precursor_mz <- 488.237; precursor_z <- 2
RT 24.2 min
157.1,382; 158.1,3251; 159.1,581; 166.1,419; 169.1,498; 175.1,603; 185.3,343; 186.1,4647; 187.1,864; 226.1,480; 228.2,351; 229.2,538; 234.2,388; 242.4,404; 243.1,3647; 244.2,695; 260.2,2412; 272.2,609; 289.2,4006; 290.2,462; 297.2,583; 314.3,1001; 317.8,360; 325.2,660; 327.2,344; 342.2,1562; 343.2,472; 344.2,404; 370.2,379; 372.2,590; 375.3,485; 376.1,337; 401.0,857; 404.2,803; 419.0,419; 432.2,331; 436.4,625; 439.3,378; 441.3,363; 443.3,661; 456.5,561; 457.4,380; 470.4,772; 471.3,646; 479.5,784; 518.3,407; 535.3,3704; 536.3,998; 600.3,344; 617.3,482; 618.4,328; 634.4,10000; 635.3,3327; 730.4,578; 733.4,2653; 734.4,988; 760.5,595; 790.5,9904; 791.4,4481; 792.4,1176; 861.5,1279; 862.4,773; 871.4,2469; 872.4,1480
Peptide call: NAGVVMDNR
Estimated probability: 99%
PTMs: none; Theoretical neutral mass: 974.4604 Da; Matched intensity: 71%; Backbone bonds with an ion: 8 of 8; Order not fixed by the main ion series: none
Peaks accounted for: 634.4 is y5, 790.5 is y7, 186.1 is b2, 791.4 is y7 isotope, 289.2 is y2, 535.3 is y4, 243.1 is b3, 635.3 is y5 isotope, 158.1 is a2, 733.4 is y6, 342.2 is b4, 861.5 is y8, 314.3 is a4, 536.3 is y4 isotope, 734.4 is y6 isotope, 404.2 is y3, 862.4 is y8 isotope, 325.2 is b4-NH3, 272.2 is y2-NH3, 175.1 is y1, 169.1 is b2-NH3, 617.3 is y5-NH3, 226.1 is b3-NH3, 518.3 is y4-NH3, 441.3 is b5

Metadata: Recorded for this sample: organism: enrichment culture (Acetobacterium wieringae and Comamonas sp.); material: cells; medium: H2/bicarbonate minimal medium; treatment: no isoprene; time: 10 days. Proteins were proteolysed with trypsin. MS2 spectra: HCD, acquired on Orbitrap Fusion Lumos. Fragment tolerance: 0.5 m/z.